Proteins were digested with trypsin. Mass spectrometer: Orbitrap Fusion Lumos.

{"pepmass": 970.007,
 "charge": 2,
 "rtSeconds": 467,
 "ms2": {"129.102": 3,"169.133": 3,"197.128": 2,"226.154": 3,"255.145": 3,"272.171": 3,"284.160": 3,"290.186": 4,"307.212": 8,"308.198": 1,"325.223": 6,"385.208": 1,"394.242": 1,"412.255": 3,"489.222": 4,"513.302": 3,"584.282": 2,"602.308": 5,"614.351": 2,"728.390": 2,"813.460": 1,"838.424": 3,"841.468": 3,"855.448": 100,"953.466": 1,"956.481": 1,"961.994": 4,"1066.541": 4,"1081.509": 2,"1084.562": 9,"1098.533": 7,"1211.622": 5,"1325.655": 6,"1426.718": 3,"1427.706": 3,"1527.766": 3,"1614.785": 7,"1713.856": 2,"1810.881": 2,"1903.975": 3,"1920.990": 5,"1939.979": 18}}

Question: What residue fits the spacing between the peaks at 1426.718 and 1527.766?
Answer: Measured gap 101.048 versus residue mass 101.048: a match to threonine (T).

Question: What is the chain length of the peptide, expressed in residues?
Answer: It has 18 residues.

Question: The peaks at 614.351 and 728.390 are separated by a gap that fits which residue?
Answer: The peaks are 114.039 apart, matching asparagine (N) with residue mass 114.043.

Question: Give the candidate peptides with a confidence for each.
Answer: KPVSTTNLQDPGVLGC[Carbamidomethyl]PR, 0.99

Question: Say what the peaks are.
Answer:
855.45  y8+
1084.56  b10+
307.21  b3-H2O+
1098.53  y10+
1614.79  y15+
325.22  b3+
1325.66  y12+
1211.62  y11+
602.31  y5+
1066.54  b10-H2O+
489.22  y4+
272.17  y2+
226.15  b2+
838.42  y8-NH3+
169.13  int. PV-CO
1527.77  y14+
255.15  y2-NH3+
284.16  int. PVS
513.30  b5+
412.26  b4+
841.47  b8+
1426.72  y13+
197.13  int. PV
584.28  int. PGVLGC[Carbamidomethyl]
728.39  b7+
1713.86  y16+
614.35  b6+
1081.51  y10-NH3+
394.24  b4-H2O+
385.21  int. PVST
308.20  b3-NH3+

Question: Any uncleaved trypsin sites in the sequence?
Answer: It has none.

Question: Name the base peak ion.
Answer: Assignment for m/z 855.448: y8+, i.e. the last 8 residues (PGVLGCPR), charge 1+.

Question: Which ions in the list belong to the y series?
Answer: y2, y4, y5, y8, y10, y11, y12, y13, y14, y15 and y16.

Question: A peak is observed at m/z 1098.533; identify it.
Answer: m/z 1098.533 is assigned as y10+, that is, the last 10 residues (QDPGVLGCPR), charge 1+.